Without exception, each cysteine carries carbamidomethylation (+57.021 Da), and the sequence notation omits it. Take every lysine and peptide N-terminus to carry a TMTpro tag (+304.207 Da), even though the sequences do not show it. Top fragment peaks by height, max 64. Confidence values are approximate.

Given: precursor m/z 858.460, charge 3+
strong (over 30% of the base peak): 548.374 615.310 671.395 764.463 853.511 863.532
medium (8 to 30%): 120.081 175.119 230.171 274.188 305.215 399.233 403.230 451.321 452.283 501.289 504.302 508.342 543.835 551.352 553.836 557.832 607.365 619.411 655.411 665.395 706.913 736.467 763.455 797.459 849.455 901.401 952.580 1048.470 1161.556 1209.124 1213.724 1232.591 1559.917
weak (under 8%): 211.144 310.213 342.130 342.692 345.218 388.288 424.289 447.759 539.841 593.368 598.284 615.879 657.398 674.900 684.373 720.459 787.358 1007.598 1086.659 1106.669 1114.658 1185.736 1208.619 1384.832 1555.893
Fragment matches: 175.119 = y1 | 274.188 = y2 | 403.230 = y3 | 615.310 = y5 | 787.358 = y7 | 901.401 = y8 | 1048.470 = y9 | 1161.556 = y10 | 1232.591 = y11 | 345.218 = b3²⁺ | 501.289 = b6²⁺ | 1114.658 = b7 | 557.832 = b7²⁺ | 1213.724 = b8 | 607.365 = b8²⁺ | 671.395 = b9²⁺ | 706.913 = b10²⁺ | 763.455 = b11²⁺ | 598.284 = y5-NH3 | 1086.659 = a7 | 1185.736 = a8 | 342.130 = internal-PDE | 120.081 = immonium F | 305.215 = tag ion
Top hit: LRDQPSLVQAIFNGDPDEVR, probability 99%
Elemental formula: C106[13C]7H182N30[15N]2O36 | Matched intensity: 41% | Protein: Serine/threonine-protein phosphatase 6 regulatory ankyrin repeat subunit A (ANKRD28, O15084) | Organism: Homo sapiens | Measured neutral mass: 2572.358 Da | Order taken from the database: L1-D3, Q4-S6, G14-D15, P16-D17
Likely also present: FVNVVPTFGK, 2+, precursor 858.52. Ions: 451.321 = y1 | 508.342 = y2 | 551.352 = b2 | 655.411 = y3 | 665.395 = b3 | 764.463 = b4 | 853.511 = y5 | 863.532 = b5 | 952.580 = y6

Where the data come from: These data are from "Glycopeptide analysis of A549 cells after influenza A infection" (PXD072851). Sample details: organism: Homo sapiens; influenza A virus; strain: A549; material: cells; fraction: F13. Protease used: trypsin. Fragmentation was done with HCD.